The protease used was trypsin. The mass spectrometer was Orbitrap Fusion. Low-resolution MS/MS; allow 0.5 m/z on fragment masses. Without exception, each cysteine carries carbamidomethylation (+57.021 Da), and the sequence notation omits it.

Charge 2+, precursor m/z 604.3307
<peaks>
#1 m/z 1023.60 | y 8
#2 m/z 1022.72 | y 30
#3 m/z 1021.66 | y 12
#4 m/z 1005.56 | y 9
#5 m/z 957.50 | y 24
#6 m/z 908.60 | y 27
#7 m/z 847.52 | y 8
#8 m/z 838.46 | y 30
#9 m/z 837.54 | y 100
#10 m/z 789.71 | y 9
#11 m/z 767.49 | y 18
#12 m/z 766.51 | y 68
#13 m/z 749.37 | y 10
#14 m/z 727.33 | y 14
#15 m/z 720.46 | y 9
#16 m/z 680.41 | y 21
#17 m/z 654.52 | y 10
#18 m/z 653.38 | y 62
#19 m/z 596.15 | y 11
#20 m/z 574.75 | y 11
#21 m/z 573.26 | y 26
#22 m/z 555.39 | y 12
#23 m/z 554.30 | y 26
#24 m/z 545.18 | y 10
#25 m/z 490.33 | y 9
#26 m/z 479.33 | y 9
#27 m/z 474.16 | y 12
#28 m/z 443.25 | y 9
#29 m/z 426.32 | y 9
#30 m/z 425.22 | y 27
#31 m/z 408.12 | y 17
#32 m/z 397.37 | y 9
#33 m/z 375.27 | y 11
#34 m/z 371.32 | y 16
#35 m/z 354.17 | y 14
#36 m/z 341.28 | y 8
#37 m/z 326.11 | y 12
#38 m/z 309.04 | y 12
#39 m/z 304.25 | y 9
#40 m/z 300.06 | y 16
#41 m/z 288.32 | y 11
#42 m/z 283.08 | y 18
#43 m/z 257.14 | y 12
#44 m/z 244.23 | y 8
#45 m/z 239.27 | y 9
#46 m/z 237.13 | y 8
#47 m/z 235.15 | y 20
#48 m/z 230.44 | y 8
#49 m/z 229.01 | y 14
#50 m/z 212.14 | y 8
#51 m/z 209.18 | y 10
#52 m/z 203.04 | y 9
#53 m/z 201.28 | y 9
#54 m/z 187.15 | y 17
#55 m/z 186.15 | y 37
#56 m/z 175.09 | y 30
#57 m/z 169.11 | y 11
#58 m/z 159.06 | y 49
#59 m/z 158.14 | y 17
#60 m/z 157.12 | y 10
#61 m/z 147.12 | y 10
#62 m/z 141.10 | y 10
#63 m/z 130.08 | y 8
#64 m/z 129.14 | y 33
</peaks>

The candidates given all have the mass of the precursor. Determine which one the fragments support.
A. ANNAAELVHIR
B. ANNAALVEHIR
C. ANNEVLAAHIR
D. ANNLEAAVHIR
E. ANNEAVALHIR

B.

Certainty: 99%
What each peak is:
m/z 157.12: y1-H2O
m/z 158.14: a2 or y1-NH3
m/z 169.11: b2-NH3
m/z 175.09: y1
m/z 186.15: b2
m/z 283.08: b3-NH3
m/z 288.32: y2
m/z 300.06: b3
m/z 354.17: b4-NH3
m/z 371.32: b4
m/z 425.22: y3 or b5-NH3
m/z 554.30: y4
m/z 653.38: y5
m/z 654.52: y5 isotope
m/z 766.51: y6
m/z 767.49: y6 isotope
m/z 837.54: y7
m/z 838.46: y7 isotope
m/z 908.60: y8
m/z 1005.56: y9-NH3 or a10
m/z 1022.72: y9
m/z 1023.60: y9 isotope